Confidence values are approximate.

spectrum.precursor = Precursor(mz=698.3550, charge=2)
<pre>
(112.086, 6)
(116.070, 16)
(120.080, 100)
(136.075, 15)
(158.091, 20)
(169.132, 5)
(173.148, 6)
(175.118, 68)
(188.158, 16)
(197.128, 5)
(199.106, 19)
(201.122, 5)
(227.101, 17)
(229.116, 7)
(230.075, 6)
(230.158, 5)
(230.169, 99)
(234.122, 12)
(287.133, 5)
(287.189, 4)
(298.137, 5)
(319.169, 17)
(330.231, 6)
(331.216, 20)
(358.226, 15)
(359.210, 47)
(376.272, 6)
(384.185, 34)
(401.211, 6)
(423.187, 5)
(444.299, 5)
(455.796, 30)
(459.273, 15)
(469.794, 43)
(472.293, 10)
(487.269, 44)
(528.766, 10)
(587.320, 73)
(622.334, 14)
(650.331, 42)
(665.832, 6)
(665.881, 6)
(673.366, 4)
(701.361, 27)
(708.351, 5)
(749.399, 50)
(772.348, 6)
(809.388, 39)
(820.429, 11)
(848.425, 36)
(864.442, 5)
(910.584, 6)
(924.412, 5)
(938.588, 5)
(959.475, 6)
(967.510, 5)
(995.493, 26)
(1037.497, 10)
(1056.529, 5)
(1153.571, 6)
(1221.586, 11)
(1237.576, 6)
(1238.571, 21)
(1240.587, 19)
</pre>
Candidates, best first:
* [TMT6plex]-EIDNFFPER (prob. 99%)
Chemical formula: C61[13C]4H95N14[15N]O19 | Monoisotopic mass: 1394.7033 Da | Intensity explained: 59% | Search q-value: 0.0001 | Order not fixed by the main ion series: P7-E8
Annotated peaks: 175.118 y1 +R, 401.211 y3 +PE, 809.388 y6 +NFF, 924.412 y7 +D, 1037.497 y8 +I, 359.210 b1 +[TMT6plex]-E, 472.293 b2 +I, 587.320 b3 +D, 701.361 b4 +N, 848.425 b5 +F, 995.493 b6 +F, 1221.586 b8 +PE, 158.091 y1-NH3, 287.133 y2-NH3, 384.185 y3-NH3, 331.216 a1, 444.299 a2, 673.366 a4, 820.429 a5, 199.106 internal PE-CO, 201.122 internal ID-CO, 227.101 internal PE, 229.116 internal ID, 230.075 internal DN, 112.086 imm(R-NH3), 120.080 imm(F), 230.169 whole tag

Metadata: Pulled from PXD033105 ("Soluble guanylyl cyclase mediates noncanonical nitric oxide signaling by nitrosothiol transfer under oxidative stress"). Species listed for the study: Mus musculus and Rattus norvegicus. Proteins digested with trypsin, TMT 10-plex labelled, pooled, high-pH RP fractionated; biotinylated (formerly S-nitrosated) peptides enriched by avidin affinity; nano-LC C18 on Orbitrap, data-dependent CID MS/MS. The proteins were cleaved with trypsin. Acquired on Q Exactive HF.